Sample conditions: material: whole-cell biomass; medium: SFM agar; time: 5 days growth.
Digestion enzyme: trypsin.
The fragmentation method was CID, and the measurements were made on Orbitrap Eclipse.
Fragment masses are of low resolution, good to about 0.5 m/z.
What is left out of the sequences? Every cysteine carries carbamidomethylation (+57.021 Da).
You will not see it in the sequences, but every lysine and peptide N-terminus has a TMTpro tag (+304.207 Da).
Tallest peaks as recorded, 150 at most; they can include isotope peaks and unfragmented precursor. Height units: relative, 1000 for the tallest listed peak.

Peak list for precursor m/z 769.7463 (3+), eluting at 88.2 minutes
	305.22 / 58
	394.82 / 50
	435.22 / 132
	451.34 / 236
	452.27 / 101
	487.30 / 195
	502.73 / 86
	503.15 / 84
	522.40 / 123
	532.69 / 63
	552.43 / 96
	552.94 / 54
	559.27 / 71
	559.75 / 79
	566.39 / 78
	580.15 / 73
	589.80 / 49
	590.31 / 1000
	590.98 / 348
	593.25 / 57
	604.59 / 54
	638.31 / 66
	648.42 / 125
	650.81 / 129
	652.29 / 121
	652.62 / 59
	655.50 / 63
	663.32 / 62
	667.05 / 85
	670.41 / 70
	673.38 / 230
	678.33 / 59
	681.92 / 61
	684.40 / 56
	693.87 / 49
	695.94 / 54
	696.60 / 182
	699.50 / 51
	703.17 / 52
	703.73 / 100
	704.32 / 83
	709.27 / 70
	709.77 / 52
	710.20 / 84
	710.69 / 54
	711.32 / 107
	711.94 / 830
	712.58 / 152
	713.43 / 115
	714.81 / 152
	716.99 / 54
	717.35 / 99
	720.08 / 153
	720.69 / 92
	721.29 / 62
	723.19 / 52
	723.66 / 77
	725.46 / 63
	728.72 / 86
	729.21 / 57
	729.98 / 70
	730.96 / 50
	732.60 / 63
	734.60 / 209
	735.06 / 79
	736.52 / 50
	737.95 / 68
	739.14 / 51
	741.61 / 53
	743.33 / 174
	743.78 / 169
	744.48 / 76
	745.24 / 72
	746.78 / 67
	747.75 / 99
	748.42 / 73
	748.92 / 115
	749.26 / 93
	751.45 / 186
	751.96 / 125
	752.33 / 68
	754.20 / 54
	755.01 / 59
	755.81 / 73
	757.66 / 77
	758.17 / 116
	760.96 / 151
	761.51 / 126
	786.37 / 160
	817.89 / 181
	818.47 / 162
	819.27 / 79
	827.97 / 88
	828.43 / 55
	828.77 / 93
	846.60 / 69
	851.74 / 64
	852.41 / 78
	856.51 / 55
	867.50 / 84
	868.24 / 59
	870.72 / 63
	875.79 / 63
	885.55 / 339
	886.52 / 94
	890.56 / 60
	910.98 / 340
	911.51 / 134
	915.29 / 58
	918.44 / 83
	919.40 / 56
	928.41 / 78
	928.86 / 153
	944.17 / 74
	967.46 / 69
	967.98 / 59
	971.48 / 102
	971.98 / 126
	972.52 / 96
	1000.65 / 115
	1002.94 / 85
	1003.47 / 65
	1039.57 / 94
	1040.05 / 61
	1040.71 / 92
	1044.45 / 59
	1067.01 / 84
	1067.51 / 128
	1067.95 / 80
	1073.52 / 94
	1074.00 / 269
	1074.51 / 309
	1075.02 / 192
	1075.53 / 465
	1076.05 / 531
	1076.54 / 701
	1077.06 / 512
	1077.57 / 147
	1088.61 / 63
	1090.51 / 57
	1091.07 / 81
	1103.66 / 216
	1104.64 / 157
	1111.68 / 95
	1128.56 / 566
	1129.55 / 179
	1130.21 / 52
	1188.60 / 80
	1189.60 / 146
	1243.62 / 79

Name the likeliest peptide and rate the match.
VLRDFEDQDVLGELAQR [0.99]

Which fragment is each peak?
590.31 (b7²⁺); 711.94 (b9²⁺); 1128.56 (y10); 910.98 (b13²⁺); 885.55 (y8); 673.38 (y6); 487.30 (y4); 817.89 (y14²⁺ or b11²⁺); 1129.55 (y10 iso1); 786.37 (y7); 761.51 (b10²⁺); 886.52 (y8 iso1); 1067.01 (b16²⁺); 1243.62 (y11)

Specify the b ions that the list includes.
b7, b9, b10, b13 and b16.

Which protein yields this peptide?
cAMP-binding proteins-catabolite gene activator and regulatory subunit of cAMP-dependent protein kinase (KY5_5379, A0A291QFU9), residues 94 to 110.